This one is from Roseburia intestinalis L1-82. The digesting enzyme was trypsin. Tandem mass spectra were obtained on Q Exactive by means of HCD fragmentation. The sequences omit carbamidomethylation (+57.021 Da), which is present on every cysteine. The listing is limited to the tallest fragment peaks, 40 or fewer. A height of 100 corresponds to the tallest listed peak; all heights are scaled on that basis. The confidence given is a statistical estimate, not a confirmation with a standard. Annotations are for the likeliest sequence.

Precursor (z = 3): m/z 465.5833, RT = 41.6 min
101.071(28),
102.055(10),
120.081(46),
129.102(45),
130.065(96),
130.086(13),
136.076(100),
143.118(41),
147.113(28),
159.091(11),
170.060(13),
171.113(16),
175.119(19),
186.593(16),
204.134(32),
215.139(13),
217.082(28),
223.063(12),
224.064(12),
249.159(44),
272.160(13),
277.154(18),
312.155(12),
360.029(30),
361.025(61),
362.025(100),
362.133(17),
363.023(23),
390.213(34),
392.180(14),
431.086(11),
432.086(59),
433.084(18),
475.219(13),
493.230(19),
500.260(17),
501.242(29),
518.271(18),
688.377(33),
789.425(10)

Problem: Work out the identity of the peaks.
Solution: 101.07 immonium Q; 129.10 y1-H2O; 130.09 y1-NH3; 136.08 immonium Y; 147.11 y1; 159.09 immonium W; 204.13 y2; 249.16 a2; 272.16 internal-LTG; 277.15 b2; 390.21 y3; 392.18 b3; 475.22 b4-H2O; 493.23 b4; 500.26 y4-H2O; 501.24 y4-NH3; 518.27 y4; 688.38 y6; 789.43 y7

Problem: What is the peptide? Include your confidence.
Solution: LYDTLTGIQWGK
Assignment confidence: firm

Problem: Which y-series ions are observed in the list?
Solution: y1, y2, y3, y4, y6 and y7.

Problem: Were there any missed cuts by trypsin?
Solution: None were missed.

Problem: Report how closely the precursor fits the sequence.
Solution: Theoretical m/z = 465.5820, thus error = +2.8 ppm.